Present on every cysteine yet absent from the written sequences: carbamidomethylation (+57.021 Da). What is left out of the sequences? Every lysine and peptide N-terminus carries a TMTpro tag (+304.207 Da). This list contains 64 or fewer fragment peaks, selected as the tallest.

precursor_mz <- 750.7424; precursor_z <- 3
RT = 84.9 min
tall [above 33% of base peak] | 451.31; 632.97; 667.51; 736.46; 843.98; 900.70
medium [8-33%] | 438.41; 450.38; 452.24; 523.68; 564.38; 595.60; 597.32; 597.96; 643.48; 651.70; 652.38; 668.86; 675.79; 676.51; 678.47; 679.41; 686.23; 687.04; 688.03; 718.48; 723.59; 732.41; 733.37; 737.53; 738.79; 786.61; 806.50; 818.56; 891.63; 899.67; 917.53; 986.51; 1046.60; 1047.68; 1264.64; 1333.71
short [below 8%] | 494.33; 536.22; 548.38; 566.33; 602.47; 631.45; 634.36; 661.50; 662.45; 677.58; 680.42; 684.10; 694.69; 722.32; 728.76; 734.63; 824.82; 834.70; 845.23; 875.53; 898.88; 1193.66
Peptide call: LN(+0.98)EGVVEFASYGDLK
Confidence: 90%
PTMs: deamidation on N2; Elemental formula: C90[13C]14H162N18[15N]4O32; Precursor error: -1.0 ppm; Matched intensity: 62%; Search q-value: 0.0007; Species: Homo sapiens; Precursor neutral mass: 2249.205 Da
Interpreted peaks: 450.38 y5 2+; 451.31 y1; 452.24 y1 M+1; 523.68 b7 2+; 564.38 y2; 597.32 b8 2+; 632.97 b9 2+; 634.36 a3; 661.50 y3-H2O; 667.51 y9 2+; 676.51 b10 2+; 679.41 y3; 680.42 y3 M+1; 718.48 y4-H2O; 736.46 y4; 737.53 y4 M+1; 786.61 b12 2+ or y12-NH3 2+; 818.56 b5; 843.98 b13 2+; 891.63 b14-H2O 2+; 900.70 b14 2+; 917.53 b6; 986.51 y6; 1046.60 b7; 1047.68 b7 M+1; 1193.66 b8; 1264.64 b9; 1333.71 y9

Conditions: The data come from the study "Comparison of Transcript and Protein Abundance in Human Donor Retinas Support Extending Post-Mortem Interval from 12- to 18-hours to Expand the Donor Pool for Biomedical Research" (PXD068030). Species of origin: Homo sapiens. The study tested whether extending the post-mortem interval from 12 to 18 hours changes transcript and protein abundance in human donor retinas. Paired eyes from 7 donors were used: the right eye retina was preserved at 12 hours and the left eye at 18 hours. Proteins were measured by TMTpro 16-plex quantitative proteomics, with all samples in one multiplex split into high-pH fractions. The sample: material: retina (macular punch inferior to fovea); mixed in multiplex: post-mortem interval 12 h and 18 h, 7 donors; fraction: high pH fraction 26% acetonitrile. enzyme=trypsin. Instrument and fragmentation method: Orbitrap Eclipse, CID. MS2 resolution: low (0.5 m/z tolerance).